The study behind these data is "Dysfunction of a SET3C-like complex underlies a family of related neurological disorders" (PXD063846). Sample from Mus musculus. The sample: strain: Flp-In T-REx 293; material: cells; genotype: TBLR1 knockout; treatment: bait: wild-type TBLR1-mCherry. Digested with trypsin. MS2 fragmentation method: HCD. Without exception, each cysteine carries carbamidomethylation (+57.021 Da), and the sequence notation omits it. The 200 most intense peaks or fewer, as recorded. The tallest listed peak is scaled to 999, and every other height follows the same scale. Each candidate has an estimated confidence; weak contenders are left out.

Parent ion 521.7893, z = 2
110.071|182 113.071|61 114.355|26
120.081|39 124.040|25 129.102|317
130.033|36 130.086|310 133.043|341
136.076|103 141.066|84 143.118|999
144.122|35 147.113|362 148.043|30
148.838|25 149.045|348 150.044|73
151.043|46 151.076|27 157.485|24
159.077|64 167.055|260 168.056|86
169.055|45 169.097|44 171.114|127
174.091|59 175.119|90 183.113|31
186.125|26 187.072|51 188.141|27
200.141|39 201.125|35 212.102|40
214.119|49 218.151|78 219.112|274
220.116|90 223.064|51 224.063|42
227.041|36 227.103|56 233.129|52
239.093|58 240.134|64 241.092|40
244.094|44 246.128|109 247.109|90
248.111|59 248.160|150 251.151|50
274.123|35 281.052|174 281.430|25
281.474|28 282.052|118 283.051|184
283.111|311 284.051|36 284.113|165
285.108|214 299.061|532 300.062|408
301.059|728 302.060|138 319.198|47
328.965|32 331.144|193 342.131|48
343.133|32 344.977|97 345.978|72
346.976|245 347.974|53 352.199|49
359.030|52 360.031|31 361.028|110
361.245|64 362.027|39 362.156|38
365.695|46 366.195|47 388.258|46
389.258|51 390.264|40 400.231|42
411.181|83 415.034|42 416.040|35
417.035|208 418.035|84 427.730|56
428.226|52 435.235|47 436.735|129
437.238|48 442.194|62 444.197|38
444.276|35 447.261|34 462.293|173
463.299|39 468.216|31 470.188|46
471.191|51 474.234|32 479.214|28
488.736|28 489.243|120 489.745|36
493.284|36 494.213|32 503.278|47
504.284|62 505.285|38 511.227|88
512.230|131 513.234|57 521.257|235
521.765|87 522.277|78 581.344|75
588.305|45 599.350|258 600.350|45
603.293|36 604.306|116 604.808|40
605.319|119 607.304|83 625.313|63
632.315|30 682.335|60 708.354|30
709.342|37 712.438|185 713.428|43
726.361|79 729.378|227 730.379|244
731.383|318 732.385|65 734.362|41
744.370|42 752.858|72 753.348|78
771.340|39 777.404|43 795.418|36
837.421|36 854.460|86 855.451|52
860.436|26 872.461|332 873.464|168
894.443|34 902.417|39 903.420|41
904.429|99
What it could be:
1) GICIHTLTK - near certain
Mods: only the fixed ones
Chemical formula: C45H79N13O13S
Theoretical neutral mass: 1041.5641 Da
Mass error: -0.1 ppm
Matched intensity: 32%
Backbone bonds with an ion: 8 of 8
Source protein: F-box-like/WD repeat-containing protein TBL1XR1 (Tbl1xr1, Q8BHJ5)
Observed mass: 1041.564 Da
Residues whose order the peaks leave open: none
Explained peaks: 110.071 = immonium H; 129.102 = y1-H2O; 130.086 = y1-NH3; 133.043 = immonium C(cam); 143.118 = a2; 144.122 = a2 13C; 147.113 = y1; 171.114 = b2; 248.160 = y2; 331.144 = b3; 352.199 = internal-IHT; 361.245 = y3; 411.181 = internal-CIH; 427.730 = y7-H2O++; 428.226 = y7-NH3++; 436.735 = y7++; 437.238 = y7++ 13C; 444.276 = y4-H2O; 462.293 = y4; 463.299 = y4 13C; 493.284 = y8++; 512.230 = internal-CIHT; 513.234 = internal-CIHT 13C; 581.344 = y5-H2O; 599.350 = y5; 600.350 = y5 13C; 682.335 = b6; 712.438 = y6; 777.404 = b7-H2O; 795.418 = b7; 854.460 = y7-H2O; 872.461 = y7; 873.464 = y7 13C